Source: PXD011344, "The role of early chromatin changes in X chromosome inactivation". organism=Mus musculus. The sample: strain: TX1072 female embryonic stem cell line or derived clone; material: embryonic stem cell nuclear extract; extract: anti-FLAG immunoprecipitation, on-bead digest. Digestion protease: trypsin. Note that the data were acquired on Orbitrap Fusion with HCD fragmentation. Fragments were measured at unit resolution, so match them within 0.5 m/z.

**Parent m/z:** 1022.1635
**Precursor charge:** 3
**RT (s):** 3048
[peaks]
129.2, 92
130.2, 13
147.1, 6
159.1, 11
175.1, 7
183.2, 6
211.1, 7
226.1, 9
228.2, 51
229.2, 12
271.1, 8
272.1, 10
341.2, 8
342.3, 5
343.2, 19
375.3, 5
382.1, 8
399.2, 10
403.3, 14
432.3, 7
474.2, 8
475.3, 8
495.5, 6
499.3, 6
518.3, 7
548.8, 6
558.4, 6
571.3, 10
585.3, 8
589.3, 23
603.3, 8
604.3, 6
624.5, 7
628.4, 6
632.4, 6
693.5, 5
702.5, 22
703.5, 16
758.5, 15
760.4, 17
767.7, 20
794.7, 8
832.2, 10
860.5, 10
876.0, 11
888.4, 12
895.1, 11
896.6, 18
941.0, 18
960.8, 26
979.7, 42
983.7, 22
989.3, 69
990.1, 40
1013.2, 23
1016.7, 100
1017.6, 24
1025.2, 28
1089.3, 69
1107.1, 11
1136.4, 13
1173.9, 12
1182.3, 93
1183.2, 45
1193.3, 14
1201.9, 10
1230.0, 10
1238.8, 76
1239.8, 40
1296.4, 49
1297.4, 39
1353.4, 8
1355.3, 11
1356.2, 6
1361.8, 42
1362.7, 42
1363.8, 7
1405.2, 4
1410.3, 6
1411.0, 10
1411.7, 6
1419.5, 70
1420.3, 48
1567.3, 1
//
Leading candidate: VKDMDLWEQQEEERITTMQLEREK [0.99]
Modified residues: none; Precursor mass error: +1.5 ppm; Intensity explained: 48%; Protein match: Eukaryotic translation initiation factor 3 subunit A (Eif3a, P23116); Organism: Mus musculus
Assignments:
129.2: y1-H2O
147.1: y1
159.1: imm(W)
211.1: b2-NH3
228.2: b2
343.2: b3
432.3: y3
474.2: b4
571.3: b5-H2O
589.3: b5
702.5: b6
767.7: y12 2+
832.2: y13 2+
860.5: a7
888.4: b7
896.6: y14 2+
960.8: y15 2+
989.3: y23 3+
1089.3: y17 2+
1182.3: y18 2+
1238.8: y19 2+
1296.4: y20 2+
1361.8: y21 2+
1410.3: y22-H2O 2+
1419.5: y22 2+